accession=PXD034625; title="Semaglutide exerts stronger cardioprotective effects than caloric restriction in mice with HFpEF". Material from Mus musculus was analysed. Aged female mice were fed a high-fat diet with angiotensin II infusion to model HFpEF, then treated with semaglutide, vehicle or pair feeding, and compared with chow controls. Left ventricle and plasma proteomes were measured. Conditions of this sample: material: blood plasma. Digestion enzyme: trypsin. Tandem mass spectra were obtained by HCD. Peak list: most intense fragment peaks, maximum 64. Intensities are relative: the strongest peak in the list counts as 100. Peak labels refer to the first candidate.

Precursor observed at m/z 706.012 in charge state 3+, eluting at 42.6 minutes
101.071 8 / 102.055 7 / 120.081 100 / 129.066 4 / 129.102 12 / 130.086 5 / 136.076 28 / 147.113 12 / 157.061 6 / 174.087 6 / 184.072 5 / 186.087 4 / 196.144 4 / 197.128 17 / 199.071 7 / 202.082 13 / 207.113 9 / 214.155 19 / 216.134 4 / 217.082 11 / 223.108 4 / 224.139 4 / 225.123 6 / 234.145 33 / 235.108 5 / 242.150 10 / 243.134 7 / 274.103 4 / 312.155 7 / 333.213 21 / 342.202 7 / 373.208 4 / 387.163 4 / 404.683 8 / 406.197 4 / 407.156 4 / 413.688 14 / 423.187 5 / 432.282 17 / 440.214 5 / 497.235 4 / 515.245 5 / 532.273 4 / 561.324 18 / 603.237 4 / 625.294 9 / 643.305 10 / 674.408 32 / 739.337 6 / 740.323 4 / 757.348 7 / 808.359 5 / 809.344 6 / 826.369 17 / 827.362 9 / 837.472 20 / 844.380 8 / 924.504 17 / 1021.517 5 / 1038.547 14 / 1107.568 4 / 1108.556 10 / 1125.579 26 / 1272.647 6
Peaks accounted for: 147.113 is y1+; 234.145 is y2+; 333.213 is y3+; 432.282 is y4+; 561.324 is y5+; 674.408 is y6+; 837.472 is y7+; 924.504 is y8+; 1038.547 is y9+; 1125.579 is y10+; 1272.647 is y11+; 242.150 is b2+; 515.245 is b5+; 643.305 is b6+; 757.348 is b7+; 844.380 is b8+; 129.102 is y1-H2O+; 130.086 is y1-NH3+; 216.134 is y2-H2O+; 1021.517 is y9-NH3+; 1107.568 is y10-H2O+; 1108.556 is y10-NH3+; 224.139 is b2-H2O+; 225.123 is b2-NH3+; 312.155 is b3-NH3+; 440.214 is b4-H2O+; 497.235 is b5-H2O+; 625.294 is b6-H2O+; 739.337 is b7-H2O+; 740.323 is b7-NH3+; 826.369 is b8-H2O+; 101.071 is a1+; 214.155 is a2+; 174.087 is internal-NS-CO; 184.072 is internal-NS-H2O; 186.087 is internal-GQ; 199.071 is internal-SE-H2O; 202.082 is internal-NS; 207.113 is internal-SF-CO; 217.082 is internal-SE; 235.108 is internal-SF; 243.134 is internal-LE; 274.103 is internal-SEG; 342.202 is internal-LEV; 387.163 is internal-GQNS; 406.197 is internal-YLE; 102.055 is immonium E; 120.081 is immonium F; 136.076 is immonium Y
Leading candidate: QLSEGQNSFSNSYLEVVSK (confidence 0.99)
PTMs: none; Protein: Expressed sequence AI182371 (AI182371, A2AS37); Residues: 99-117; Order taken from the database: Q1-L2, S3-G5